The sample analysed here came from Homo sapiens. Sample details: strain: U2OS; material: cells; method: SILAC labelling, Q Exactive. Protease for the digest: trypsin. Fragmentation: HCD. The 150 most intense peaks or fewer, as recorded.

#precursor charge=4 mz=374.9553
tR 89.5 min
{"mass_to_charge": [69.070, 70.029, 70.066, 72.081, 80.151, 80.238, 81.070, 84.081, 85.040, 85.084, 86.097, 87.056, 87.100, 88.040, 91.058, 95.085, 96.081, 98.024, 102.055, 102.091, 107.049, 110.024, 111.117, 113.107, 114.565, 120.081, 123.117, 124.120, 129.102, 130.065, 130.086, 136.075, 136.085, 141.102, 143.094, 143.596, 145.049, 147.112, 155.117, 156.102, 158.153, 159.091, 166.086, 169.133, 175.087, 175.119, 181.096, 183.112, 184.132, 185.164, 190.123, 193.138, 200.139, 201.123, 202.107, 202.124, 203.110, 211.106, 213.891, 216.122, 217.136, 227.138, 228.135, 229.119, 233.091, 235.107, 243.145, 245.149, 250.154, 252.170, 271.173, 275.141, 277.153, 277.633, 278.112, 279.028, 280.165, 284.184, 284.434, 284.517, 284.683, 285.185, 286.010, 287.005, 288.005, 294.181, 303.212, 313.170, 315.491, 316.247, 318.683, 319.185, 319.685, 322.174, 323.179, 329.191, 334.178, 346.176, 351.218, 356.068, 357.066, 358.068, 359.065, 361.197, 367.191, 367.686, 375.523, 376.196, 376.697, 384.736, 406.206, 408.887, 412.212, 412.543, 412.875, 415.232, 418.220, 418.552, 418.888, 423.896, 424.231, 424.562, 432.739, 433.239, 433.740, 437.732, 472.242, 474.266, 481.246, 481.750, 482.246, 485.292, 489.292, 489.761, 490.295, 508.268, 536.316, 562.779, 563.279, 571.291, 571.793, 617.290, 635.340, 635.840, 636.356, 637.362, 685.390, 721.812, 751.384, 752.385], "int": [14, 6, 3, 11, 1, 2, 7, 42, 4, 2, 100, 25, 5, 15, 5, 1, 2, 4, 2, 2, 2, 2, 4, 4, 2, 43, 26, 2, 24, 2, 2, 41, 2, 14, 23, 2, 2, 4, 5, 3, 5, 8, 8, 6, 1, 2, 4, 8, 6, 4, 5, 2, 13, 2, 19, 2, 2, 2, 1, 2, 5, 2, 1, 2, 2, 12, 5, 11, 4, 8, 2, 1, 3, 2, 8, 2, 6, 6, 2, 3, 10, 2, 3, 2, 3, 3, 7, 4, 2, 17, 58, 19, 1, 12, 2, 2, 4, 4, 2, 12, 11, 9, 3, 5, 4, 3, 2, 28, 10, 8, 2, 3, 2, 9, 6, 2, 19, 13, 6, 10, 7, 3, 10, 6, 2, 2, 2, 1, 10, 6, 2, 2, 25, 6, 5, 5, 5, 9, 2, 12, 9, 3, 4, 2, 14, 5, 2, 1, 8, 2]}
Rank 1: NIKYNLDFWRK, probability 99%
Elemental formula: C71H105N19O17; Calculated monoisotopic mass: 1495.7936 Da; Precursor mass error: -1.0 ppm; Matched intensity: 52%; Bonds covered: 9 of 10; From protein: GDP-L-fucose synthase (GFUS, Q13630); Protein positions: 79-89; Organism: Homo sapiens; Observed mass: 1495.792 Da
Matched peaks:
84.08: imm(K-NH3)
85.08: imm(K-NH3) 13C
86.10: imm(L/I)
87.06: a1
87.10: imm(L/I) 13C
88.04: imm(D)
120.08: imm(F)
129.10: y1-H2O
130.09: y1-NH3
136.08: imm(Y)
147.11: y1
159.09: imm(W)
200.14: a2
201.12: LD-CO internal
211.11: b2-NH3
228.14: b2
229.12: LD internal
245.15: y3²⁺
278.11: YN internal
303.21: y2
318.68: y4²⁺
319.19: y4²⁺ 13C
319.69: y4²⁺ 13C2
367.19: y5-H2O²⁺
367.69: y5-NH3²⁺
406.21: KYN internal
423.90: y9³⁺
424.23: y9³⁺ 13C
424.56: y9³⁺ 13C2
432.74: y6²⁺
433.24: y6²⁺ 13C
433.74: y6²⁺ 13C2
481.25: y7-NH3²⁺
481.75: y7-NH3²⁺ 13C
489.29: y3
489.76: y7²⁺
490.30: y3 13C
562.78: y8-NH3²⁺
563.28: y8-NH3²⁺ 13C
571.29: y8²⁺
571.79: y8²⁺ 13C
635.34: y9²⁺
635.84: y9²⁺ 13C
636.36: y4
637.36: y4 13C
751.38: y5
752.39: y5 13C